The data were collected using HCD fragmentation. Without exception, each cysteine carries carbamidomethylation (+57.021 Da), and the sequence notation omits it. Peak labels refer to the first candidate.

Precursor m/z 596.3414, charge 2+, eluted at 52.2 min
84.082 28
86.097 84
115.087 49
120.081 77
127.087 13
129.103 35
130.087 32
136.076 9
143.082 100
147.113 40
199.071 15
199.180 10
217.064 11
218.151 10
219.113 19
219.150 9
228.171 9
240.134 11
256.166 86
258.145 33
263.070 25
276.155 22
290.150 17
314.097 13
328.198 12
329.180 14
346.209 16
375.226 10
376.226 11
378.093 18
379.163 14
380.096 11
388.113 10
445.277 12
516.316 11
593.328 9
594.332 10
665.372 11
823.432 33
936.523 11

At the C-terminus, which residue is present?
Lysine, K.

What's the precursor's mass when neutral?
First m/z − 1.00728, then × 2: 1190.668 Da.

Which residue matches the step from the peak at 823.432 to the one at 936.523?
For a gap of 113.091, the match is leucine or isoleucine (L/I), with residue mass 113.084.

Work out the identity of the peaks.
mz,ion
147.113,y1 +K
218.151,y2 +A
346.209,y3 +Q
445.277,y4 +V
516.316,y5 +A
823.432,y8 +GSY
936.523,y9 +L
143.082,b1 +(carb)-V
256.166,b2 +L
129.103,y1-H2O
130.087,y1-NH3
328.198,y3-H2O
329.180,y3-NH3
115.087,a1
228.171,a2
240.134,int LGS-H2O
258.145,int LGS
379.163,int GSYA
84.082,imm K-NH3
86.097,imm L/I
136.076,imm Y

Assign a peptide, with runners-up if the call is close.
* (carb)-VLLGSYAVQAK - 0.99

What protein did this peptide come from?
Ezrin (EZR, P15311), residues 123 to 133.

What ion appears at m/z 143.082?
The ion b1 gives the peak at m/z 143.082; it corresponds to the first residue (V), charge 1+.

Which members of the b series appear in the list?
b1 and b2.